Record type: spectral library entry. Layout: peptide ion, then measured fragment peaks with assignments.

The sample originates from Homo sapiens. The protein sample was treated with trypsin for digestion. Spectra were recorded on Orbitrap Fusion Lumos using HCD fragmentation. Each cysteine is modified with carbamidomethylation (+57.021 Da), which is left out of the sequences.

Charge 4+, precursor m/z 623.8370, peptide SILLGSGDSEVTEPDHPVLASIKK
173.128 8 a2
199.180 2
201.123 6 b2
219.149 9
227.175 1
247.144 5
249.160 1
258.144 2 internal LGS
270.181 1
277.154 1
286.140 4
314.207 5 b3
320.124 4
358.684 1
362.171 4
385.208 5
387.203 2
388.187 1
405.213 4
419.192 9
433.208 5
487.255 2
496.817 1 y9 2+
504.282 13
514.266 1
522.255 3
532.276 6
570.256 4
587.311 1
588.266 4
593.850 1 y11-H2O 2+
602.856 11 y11 2+
612.255 1
614.833 1
619.309 8
658.372 2 y12-H2O 2+
667.375 1 y12 2+
689.353 1 y20 3+
698.351 4
716.361 100
717.901 11 y13 2+
767.435 6 y14 2+
789.378 1
812.415 1 b9-H2O
828.391 3
829.447 2
831.958 1 y15 2+
855.565 4 y8
871.465 2
875.462 1 y16 2+
875.973 2
886.464 4
917.438 1 b18 2+
941.455 2 b10-H2O
959.451 2
960.470 1
961.493 1 y18 2+
970.533 2
992.622 1 y9
1001.493 18
1020.522 1
1033.522 4 y20 2+
1148.560 2
1204.700 2 y11
Reliability: 0.99

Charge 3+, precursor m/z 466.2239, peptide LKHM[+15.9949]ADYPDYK
129.102 45 y1-H2O
130.086 15 y1-NH3
136.075 50 Y immonium
147.112 30 y1
175.119 6
213.087 44 internal PD
221.103 6
231.124 7
242.186 6 b2
251.102 5
253.166 4
261.631 15 y4 2+
292.165 10 y2-H2O
310.176 100 y2
324.677 9
356.676 11 b6 2+
361.235 4 b3-H2O
376.151 19 internal DYP
379.245 6 b3
391.201 4
392.211 12
394.160 4
405.203 5
406.208 9
407.168 6
415.204 4
415.700 5
424.211 18
425.203 11 y3
437.997 13
438.208 12 b7 2+
438.245 5
445.226 4
462.010 5
471.166 9 internal HM[+15.9949]AD
504.246 5 y4-H2O
512.249 13
522.256 61 y4
544.248 19 b9 2+
546.244 5 y9-CH4SO 2+
578.242 10 y9 2+
597.320 5 b5
599.263 10
606.335 24
606.670 29
610.298 7
634.229 7
641.800 7
642.293 21 y10 2+
648.347 9 b6-CH4SO
685.320 22 y5
694.336 6 b6-H2O
698.325 5
705.373 7
712.346 18 b6
762.323 6
800.349 9 y6
811.410 16 b7-CH4SO
846.308 6
871.384 7 y7
875.409 22 b7
886.975 5
974.405 7
1087.492 5 b9
Reliability: 0.99

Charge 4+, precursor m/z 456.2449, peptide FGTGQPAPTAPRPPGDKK
147.113 10 y1
159.076 4 internal GT
169.097 4 internal PA
171.113 7 internal PT-CO
175.119 5
181.097 14 internal PT-H2O
181.530 3
199.107 5 internal PT
237.123 6
244.165 3
246.115 4
252.134 8 internal PPG
257.197 4 y2-H2O
275.208 20 y2
287.134 3 internal TGQ
294.642 9
306.145 4 b3
344.157 4 internal GTGQ
362.182 5
380.193 10
388.556 5 y11 3+
403.753 3
438.231 5 internal PAPTA
445.227 4
446.204 3
447.761 5 y8 2+
473.214 18 b5-H2O
474.197 10 b5-NH3
483.279 6 y9 2+
491.224 59 b5
509.277 4
512.282 12
518.283 5
523.298 4 internal PTAPR
533.803 11 y10 2+
534.252 11
538.795 7
553.242 4
573.324 15 y11-H2O 2+
582.330 100 y11 2+
588.276 11 b6
599.314 13
620.314 6 internal PRPPGD
634.831 10
641.362 5 y6
647.334 15
648.764 3
681.318 4
691.350 7
713.417 6
735.461 3
748.408 6
792.396 5
819.446 4
889.450 39
894.513 18 y8
920.495 4
965.550 14 y9
1017.545 13
1023.558 3
1035.555 4
1048.596 3 y10-H2O
1066.597 16 y10
1076.582 8
Reliability: 0.99

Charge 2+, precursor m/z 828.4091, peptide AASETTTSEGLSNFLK
136.075 44
141.102 11
143.081 18 b2
147.113 19 y1
159.091 12
169.097 10
175.119 20
185.092 12
212.103 19 b3-H2O
217.082 14
228.134 13
230.113 20 b3
243.109 10
246.156 14
279.098 21
318.130 12 internal SET
341.146 11 b4-H2O
359.156 10 b4
366.130 12
371.155 10
385.173 10
407.264 11 y3
424.184 10
442.192 14 b5-H2O
460.205 10 b5
525.232 10
560.279 47
608.340 27 y5
631.826 13
644.291 19 b7-H2O
659.348 16
687.321 16
691.729 23
712.058 13
723.853 12
729.988 11
739.865 13
742.722 17
748.869 13
754.667 9
778.445 32 y7
779.448 39
781.255 15
805.386 10
810.900 20
819.906 17
822.413 14
850.527 11
907.489 23 y8
908.491 32
994.517 42 y9
995.524 77
1007.492 17
1052.484 13
1094.523 14
1095.563 34 y10
1096.570 82
1196.615 27 y11
1197.618 100
1293.612 10
1297.662 18 y12
1298.667 97
1427.713 15
1514.737 23
Reliability: 0.99